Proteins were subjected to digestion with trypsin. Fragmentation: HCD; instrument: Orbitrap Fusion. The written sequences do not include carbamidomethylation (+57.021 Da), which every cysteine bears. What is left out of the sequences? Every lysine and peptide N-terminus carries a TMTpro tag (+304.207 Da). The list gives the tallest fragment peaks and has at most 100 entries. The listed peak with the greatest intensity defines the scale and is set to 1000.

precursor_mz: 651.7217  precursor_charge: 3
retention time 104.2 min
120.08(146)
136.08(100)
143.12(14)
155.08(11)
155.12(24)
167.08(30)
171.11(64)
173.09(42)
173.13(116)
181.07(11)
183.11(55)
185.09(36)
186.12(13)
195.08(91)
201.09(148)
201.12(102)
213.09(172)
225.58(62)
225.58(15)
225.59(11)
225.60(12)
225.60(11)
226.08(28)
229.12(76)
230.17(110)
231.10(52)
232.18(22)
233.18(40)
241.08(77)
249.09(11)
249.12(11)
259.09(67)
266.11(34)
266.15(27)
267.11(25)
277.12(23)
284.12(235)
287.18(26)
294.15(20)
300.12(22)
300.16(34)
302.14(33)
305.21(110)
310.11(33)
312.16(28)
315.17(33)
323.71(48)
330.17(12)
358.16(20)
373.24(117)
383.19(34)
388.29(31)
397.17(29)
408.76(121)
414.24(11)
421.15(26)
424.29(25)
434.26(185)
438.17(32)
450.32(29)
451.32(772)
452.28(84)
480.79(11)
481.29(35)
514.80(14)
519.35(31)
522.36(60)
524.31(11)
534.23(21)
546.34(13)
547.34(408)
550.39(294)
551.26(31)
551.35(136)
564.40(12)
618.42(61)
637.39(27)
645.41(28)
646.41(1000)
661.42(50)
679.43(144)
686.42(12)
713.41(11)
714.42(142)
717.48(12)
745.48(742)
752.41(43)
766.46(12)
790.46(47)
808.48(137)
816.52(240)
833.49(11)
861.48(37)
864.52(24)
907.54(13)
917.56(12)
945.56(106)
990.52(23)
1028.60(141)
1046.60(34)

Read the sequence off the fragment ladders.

The neutral mass of the precursor (m/z 651.7217, 3+) is 1952.143 Da.

y series, C-terminal end first, starting from the mass of water plus a proton (19.018):
y1 451.32: +432.30 = K(+304.21)
y2 550.39: +99.07 = V
y3 679.43: +129.04 = E
y4 808.48: +129.05 = E
y5 907.54: +99.06 = V
Whole peptide (MH+) minus the last y ion: 1045.61 = a gap, left open

b ladder, starting at 1.007 for a proton, read from the N-terminus:
b1 434.26: +433.25 = E with the terminal +304.21
b2 547.34: +113.08 = L/I
b3 646.41: +99.07 = V
b4 745.48: +99.07 = V
b5 816.52: +71.04 = A
b6 945.56: +129.04 = E
b7 1046.60: +101.04 = T

The match is ELVVAETVEEVK (calculated mass 1952.133 Da). The ladders do not distinguish L from I.

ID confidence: very high
Peak identities: 646.41 = b3, 451.32 = y1, 745.48 = b4, 547.34 = b2, 550.39 = y2, 816.52 = b5, 284.12 = AET-H2O internal, 434.26 = b1, 213.09 = ET-H2O internal, 201.09 = AE internal, 679.43 = y3, 1028.60 = b7-H2O, 808.48 = y4, 173.13 = TV-CO internal, 305.21 = cleaved tag, 945.56 = b6, 201.12 = TV internal, 241.08 = EE-H2O internal, 229.12 = VE internal, 259.09 = EE internal, 171.11 = VA internal, 618.42 = a3, 183.11 = TV-H2O internal, 231.10 = ET internal, 661.42 = y3-H2O, 790.46 = y4-H2O, 173.09 = AE-CO internal, 300.16 = VAE internal, 1046.60 = b7, 302.14 = AET internal, 519.35 = a2, 312.16 = ETV-H2O internal, 358.16 = VEE internal, 143.12 = VA-CO internal, 907.54 = y5, 717.48 = a4, 917.56 = a6, 330.17 = ETV internal